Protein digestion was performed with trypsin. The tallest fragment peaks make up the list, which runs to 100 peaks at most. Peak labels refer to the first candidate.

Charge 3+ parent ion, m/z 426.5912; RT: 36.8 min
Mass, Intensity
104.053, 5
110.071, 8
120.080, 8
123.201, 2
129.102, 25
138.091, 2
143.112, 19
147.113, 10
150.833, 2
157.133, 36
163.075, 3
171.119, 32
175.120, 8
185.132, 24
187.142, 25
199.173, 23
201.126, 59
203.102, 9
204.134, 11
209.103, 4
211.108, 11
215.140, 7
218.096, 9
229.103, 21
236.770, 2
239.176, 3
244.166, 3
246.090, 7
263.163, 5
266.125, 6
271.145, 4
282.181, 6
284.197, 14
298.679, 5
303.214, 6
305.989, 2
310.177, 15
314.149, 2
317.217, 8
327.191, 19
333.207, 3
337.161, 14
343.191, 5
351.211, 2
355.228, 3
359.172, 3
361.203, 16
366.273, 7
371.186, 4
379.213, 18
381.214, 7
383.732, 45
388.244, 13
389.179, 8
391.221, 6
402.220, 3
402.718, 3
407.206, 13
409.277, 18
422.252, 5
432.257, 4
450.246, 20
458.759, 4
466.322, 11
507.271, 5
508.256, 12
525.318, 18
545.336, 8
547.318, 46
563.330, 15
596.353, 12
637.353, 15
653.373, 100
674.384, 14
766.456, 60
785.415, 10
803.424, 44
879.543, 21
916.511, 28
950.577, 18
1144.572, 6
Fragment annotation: 110.07 (imm. H) | 129.10 (y1-18) | 147.11 (y1) | 201.13 (a2) | 204.13 (y2) | 211.11 (b2-18) | 263.16 (y5^2) | 266.13 (GAH internal) | 284.20 (VAL internal) | 298.68 (y6^2) | 310.18 (b3-18) | 317.22 (y3) | 327.19 (y7^2) | 337.16 (GAHA internal) | 381.21 (b4-18) | 383.73 (y8^2) | 525.32 (y5) | 596.35 (y6) | 653.37 (y7) | 766.46 (y8) | 879.54 (y9) | 950.58 (y10)
Peptide matches:
- EVVALLGAHALGK [0.99]
Modified residues: none; Error: +1.1 ppm; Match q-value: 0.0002; Residues whose order the peaks leave open: E1-V3, H9-A10